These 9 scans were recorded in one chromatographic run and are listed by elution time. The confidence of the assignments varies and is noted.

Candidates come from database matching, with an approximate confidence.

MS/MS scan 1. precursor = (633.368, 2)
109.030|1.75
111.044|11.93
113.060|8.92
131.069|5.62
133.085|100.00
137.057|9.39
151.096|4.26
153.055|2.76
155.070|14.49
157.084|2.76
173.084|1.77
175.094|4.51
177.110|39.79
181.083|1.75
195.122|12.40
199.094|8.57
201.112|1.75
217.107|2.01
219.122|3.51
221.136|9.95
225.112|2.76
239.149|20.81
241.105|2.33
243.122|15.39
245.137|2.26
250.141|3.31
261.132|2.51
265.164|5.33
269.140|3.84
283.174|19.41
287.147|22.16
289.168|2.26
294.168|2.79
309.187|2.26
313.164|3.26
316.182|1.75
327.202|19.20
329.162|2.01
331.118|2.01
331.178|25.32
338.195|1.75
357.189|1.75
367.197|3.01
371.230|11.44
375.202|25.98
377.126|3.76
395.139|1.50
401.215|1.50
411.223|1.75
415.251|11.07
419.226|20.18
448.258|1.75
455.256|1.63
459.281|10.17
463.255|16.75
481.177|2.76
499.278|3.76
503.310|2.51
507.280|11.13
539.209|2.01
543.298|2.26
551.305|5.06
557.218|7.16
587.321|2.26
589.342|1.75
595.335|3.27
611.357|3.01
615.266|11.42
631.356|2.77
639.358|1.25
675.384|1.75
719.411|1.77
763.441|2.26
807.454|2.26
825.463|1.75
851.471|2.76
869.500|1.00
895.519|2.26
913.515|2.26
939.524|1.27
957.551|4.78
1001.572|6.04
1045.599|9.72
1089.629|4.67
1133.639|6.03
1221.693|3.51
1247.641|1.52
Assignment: no confident match

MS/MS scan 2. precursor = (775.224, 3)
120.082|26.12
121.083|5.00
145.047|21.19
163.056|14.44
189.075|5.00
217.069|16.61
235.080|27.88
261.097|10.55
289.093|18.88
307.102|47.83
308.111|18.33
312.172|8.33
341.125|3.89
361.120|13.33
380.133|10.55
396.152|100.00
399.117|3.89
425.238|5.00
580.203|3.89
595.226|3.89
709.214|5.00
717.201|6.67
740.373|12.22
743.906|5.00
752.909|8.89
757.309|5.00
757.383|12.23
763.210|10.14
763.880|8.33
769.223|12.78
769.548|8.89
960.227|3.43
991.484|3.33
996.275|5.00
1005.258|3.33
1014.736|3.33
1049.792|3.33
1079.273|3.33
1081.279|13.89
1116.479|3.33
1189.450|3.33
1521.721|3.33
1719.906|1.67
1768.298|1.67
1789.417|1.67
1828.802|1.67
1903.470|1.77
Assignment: no reliable match

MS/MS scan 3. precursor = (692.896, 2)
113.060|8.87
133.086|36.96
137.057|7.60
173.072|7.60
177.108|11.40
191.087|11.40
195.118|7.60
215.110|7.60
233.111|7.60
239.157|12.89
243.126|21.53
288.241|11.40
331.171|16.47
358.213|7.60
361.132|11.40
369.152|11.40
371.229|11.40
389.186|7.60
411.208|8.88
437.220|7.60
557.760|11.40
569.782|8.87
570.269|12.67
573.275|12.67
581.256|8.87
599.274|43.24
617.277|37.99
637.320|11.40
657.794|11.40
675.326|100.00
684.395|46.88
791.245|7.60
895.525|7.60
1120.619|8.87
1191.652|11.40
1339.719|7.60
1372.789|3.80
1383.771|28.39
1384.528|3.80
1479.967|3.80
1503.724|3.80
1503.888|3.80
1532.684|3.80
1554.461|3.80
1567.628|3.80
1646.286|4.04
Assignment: none found

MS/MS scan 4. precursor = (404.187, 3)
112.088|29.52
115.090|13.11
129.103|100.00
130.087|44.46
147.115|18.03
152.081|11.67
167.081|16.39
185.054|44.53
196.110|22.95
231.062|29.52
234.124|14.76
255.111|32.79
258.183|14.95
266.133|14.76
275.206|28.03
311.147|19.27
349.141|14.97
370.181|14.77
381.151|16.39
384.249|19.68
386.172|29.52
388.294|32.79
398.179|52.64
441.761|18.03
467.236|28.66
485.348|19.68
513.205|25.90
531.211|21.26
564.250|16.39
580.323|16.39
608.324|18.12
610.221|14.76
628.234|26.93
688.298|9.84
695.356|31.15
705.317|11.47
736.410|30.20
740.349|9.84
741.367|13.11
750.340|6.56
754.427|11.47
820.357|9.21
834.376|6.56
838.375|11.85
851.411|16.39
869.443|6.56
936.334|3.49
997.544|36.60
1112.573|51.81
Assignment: DDDRGS[Phospho]PLKK [confident, 99%]
Fragment assignments:
- 112.088: imm R-NH3
- 129.103: y1-H2O
- 130.087: y1-NH3
- 147.115: y1
- 231.062: b2
- 258.183: y2-NH3
- 275.206: y2
- 384.249: y7-H3PO4(2+)
- 388.294: y3
- 398.179: prec-H2O(3+)
- 441.761: y8-H3PO4(2+)
- 485.348: y4
- 628.234: b6-H3PO4
- 838.375: b8-H3PO4
- 936.334: b8
- 997.544: y9-H3PO4

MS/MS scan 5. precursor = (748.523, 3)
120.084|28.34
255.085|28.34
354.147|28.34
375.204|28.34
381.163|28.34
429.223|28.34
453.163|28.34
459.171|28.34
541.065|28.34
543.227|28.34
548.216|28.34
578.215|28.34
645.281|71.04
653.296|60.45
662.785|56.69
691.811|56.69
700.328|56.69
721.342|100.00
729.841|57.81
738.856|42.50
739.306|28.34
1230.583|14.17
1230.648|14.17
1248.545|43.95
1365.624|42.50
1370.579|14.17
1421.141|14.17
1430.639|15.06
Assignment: no peptide assigned

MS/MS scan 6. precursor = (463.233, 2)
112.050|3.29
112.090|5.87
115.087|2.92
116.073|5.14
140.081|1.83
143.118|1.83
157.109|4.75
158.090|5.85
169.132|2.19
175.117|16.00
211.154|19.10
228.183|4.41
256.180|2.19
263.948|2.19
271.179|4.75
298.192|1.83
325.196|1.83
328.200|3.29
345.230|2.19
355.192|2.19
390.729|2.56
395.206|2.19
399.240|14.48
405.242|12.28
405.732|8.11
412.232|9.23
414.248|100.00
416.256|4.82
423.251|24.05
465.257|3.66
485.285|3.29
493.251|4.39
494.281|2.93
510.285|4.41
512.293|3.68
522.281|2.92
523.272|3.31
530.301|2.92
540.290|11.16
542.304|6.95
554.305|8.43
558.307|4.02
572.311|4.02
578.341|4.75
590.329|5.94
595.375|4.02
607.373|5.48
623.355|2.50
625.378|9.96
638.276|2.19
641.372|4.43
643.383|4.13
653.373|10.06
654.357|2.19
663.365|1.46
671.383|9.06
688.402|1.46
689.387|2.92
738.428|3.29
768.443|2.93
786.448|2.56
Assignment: RVSS[Phospho]AGLR [likely, 70%]; RVS[Phospho]SAGLR [unlikely, 25%]
The site of the modification is ambiguous.
Fragment assignments, taking the likeliest candidate:
- 157.109: y1-H2O
- 158.090: y1-NH3
- 175.117: y1
- 228.183: a2
- 256.180: b2
- 271.179: y2-NH3
- 325.196: b3-H2O
- 328.200: y3-NH3
- 345.230: y3
- 399.240: y4-NH3
- 412.232: b4-H3PO4
- 414.248: prec-H3PO4(2+)
- 416.256: y4
- 485.285: y5-H3PO4
- 540.290: b6-H3PO4
- 572.311: y6-H3PO4
- 638.276: b6
- 653.373: b7-H3PO4
- 671.383: y7-H3PO4

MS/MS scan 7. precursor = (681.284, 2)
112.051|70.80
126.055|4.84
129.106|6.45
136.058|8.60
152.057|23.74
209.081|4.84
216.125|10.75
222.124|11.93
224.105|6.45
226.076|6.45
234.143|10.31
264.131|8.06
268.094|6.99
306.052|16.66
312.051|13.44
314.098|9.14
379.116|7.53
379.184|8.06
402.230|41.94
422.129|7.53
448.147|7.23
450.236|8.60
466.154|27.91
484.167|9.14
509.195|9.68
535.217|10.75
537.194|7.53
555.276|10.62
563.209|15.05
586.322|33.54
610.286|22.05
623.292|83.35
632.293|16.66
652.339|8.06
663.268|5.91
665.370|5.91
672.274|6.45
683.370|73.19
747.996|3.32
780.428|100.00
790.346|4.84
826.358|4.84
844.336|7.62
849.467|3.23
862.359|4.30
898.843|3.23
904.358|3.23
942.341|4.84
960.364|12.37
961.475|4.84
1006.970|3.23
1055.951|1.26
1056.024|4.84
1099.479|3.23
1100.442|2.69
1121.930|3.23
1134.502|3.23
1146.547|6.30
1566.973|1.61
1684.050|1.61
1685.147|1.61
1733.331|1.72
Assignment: [Gln->pyro-Glu]-QSDTS[Phospho]PPPSPASK [likely, 75%]; [Gln->pyro-Glu]-QSDT[Phospho]SPPPSPASK [unlikely, 25%]
The site of the modification is ambiguous.
Fragment assignments, taking the likeliest candidate:
- 234.143: y2
- 314.098: b3
- 402.230: y4
- 450.236: internal PPSPA
- 484.167: b5-H3PO4
- 586.322: y6
- 632.293: prec-H3PO4(2+)
- 665.370: y7-H2O
- 672.274: prec-H2O(2+)
- 683.370: y7
- 780.428: y8
- 862.359: b9-H3PO4
- 942.341: b9-H2O

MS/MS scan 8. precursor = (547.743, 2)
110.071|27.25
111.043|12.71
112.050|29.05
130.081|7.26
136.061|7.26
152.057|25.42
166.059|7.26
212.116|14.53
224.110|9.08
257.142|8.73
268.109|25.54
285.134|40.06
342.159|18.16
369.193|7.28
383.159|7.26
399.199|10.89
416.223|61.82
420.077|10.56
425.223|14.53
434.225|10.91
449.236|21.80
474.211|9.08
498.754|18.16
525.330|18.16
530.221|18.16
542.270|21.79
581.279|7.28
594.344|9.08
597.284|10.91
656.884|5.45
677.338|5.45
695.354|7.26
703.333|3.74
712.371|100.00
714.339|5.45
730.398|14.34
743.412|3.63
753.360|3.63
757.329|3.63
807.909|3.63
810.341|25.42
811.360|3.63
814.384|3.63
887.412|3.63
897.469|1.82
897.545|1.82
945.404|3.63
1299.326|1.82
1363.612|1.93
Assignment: FHGIGS[Phospho]PGSR [probable, 95%]
Fragment assignments:
- 110.071: imm H
- 257.142: a2
- 285.134: b2
- 342.159: b3
- 399.199: y4-NH3
- 416.223: y4
- 425.223: y9-H3PO4(2+)
- 474.211: y9(2+)
- 498.754: prec-H3PO4(2+)
- 542.270: y6-H3PO4
- 581.279: b6-H3PO4
- 712.371: y8-H3PO4
- 810.341: y8

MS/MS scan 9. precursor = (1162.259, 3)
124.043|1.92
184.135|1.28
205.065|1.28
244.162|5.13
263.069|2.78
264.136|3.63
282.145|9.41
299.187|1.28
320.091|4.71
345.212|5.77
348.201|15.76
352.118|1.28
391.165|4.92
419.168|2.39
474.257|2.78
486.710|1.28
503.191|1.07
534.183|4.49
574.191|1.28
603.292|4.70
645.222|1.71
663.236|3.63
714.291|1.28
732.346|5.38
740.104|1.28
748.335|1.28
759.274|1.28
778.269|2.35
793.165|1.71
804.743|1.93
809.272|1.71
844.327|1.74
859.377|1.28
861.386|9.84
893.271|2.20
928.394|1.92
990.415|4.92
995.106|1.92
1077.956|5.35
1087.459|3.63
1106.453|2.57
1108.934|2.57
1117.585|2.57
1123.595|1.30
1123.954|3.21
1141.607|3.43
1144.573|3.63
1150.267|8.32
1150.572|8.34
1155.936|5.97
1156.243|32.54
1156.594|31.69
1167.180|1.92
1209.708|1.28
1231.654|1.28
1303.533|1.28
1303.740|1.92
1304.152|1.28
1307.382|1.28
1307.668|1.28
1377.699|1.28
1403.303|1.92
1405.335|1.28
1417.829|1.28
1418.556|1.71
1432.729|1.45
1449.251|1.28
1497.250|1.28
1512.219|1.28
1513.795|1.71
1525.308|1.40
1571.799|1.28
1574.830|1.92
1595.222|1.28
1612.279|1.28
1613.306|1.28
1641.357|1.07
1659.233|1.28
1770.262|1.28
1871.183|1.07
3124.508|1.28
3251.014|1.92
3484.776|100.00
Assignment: not identified

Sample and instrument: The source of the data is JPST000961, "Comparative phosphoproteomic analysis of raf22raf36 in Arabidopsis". Species sampled: Arabidopsis thaliana. The study examines how the Raf-like kinases Raf36 and Raf22, which act downstream of SnRK2 kinases, shape abscisic acid (ABA) signalling in Arabidopsis. Phosphoproteomes of wild-type and raf22raf36-1 double mutant plants were compared to find proteins phosphorylated downstream of these kinases. Phosphopeptide-enriched protein digests from Arabidopsis plants analysed by LC-MS/MS on a TripleTOF 5600. The proteins had been digested by trypsin. Recorded on TripleTOF 5600.